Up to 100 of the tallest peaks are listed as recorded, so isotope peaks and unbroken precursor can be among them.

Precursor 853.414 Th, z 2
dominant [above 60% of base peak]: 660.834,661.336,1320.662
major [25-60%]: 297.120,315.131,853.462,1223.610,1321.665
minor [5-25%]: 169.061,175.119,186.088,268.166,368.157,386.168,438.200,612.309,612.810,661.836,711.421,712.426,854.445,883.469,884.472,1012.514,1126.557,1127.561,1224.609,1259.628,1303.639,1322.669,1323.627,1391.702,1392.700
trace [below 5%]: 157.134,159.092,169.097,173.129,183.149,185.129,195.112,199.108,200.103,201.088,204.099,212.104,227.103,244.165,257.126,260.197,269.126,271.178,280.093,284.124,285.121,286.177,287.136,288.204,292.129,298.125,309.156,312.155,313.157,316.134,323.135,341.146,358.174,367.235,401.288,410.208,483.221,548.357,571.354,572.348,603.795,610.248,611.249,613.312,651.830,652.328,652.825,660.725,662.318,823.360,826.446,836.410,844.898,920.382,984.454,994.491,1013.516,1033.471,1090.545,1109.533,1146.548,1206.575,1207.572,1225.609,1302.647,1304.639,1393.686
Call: EGQAPPNEGDYFLLR
Probability: 99%
PTMs: none; Theoretical neutral mass: 1704.8107 Da; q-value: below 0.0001; Observed mass: 1704.813 Da; Order not shown by the fragments: E1-Q3
Matched peaks:
- 169.061: b2-18
- 169.097: AP internal
- 175.119: y1
- 186.088: GQ internal
- 195.112: PP internal
- 200.103: QA internal
- 212.104: PN internal
- 257.126: GQA internal
- 271.178: y2-17
- 287.136: a3
- 288.204: y2
- 297.120: b3-18
- 298.125: b3-18 13C
- 309.156: PPN internal
- 315.131: b3
- 316.134: b3 13C
- 323.135: PNE-18 internal
- 341.146: PNE internal
- 358.174: a4
- 368.157: b4-18
- 386.168: b4
- 401.288: y3
- 438.200: PPNE internal
- 483.221: b5
- 548.357: y4
- 603.795: y10-17(2+)
- 610.248: PPNEGD internal
- 611.249: PPNEGD internal 13C
- 612.309: y10(2+)
- 612.810: y10(2+) 13C
- 613.312: y10(2+) 13C2
- 651.830: y11-18(2+)
- 652.328: y11-17(2+)
- 652.825: y11-17(2+) 13C
- 660.834: y11(2+)
- 661.336: y11(2+) 13C
- 661.836: y11(2+) 13C2
- 711.421: y5
- 712.426: y5 13C
- 823.360: b8
- 826.446: y6
- 844.898: precursor-17(2+)
- 883.469: y7
- 884.472: y7 13C
- 1012.514: y8
- 1013.516: y8 13C
- 1109.533: y9-17
- 1126.557: y9
- 1127.561: y9 13C
- 1206.575: y10-17
- 1207.572: y10-17 13C
- 1223.610: y10
- 1224.609: y10 13C
- 1225.609: y10 13C2
- 1302.647: y11-18
- 1303.639: y11-17
- 1304.639: y11-17 13C
- 1320.662: y11
- 1321.665: y11 13C
- 1322.669: y11 13C2
- 1391.702: y12
- 1392.700: y12 13C

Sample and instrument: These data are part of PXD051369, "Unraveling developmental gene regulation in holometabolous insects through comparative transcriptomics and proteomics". Sample species: Bombyx mori. Conditions of this sample: material: whole animal; time: pupa, day 3 post-pupation; stage: pupa. The enzyme used for digestion was trypsin. The peptide ions were fragmented by HCD; the mass spectrometer was Orbitrap Exploris 480.